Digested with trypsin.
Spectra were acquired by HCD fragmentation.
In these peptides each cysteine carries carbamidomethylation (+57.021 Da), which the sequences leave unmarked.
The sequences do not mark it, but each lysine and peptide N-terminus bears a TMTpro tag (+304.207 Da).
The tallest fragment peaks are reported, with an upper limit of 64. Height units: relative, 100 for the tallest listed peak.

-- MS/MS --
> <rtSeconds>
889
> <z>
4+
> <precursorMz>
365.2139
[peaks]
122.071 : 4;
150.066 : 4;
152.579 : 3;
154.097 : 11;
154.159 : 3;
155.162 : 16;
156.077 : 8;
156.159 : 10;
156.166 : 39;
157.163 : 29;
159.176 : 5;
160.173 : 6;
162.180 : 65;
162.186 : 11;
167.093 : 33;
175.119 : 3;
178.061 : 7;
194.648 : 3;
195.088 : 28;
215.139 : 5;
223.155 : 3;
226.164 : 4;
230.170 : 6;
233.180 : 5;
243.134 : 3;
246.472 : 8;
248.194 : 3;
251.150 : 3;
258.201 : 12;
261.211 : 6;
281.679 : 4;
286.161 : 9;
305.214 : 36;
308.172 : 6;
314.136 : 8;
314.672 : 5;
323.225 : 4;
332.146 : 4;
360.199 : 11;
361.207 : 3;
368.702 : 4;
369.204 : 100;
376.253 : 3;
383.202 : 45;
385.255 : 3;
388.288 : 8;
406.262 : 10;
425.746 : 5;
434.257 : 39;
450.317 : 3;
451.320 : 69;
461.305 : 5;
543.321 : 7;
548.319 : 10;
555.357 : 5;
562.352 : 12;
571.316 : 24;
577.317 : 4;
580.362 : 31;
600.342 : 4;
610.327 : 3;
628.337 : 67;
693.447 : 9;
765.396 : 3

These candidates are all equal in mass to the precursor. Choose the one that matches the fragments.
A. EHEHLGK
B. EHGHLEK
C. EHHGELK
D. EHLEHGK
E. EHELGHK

Option B.

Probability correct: 99%
Fragment annotation: 451.320 y1 | 628.337 b3 | 383.202 b4^2 | 434.257 b1 | 305.214 tag ion | 580.362 y2 | 571.316 b2 | 562.352 y2-H2O | 406.262 a1 | 286.161 b2^2 | 693.447 y3 | 543.321 a2 | 308.172 int GHL | 314.672 b3^2 | 332.146 int HGH | 226.164 y1^2 | 281.679 y2-H2O^2 | 600.342 a3 | 765.396 b4 | 610.327 b3-H2O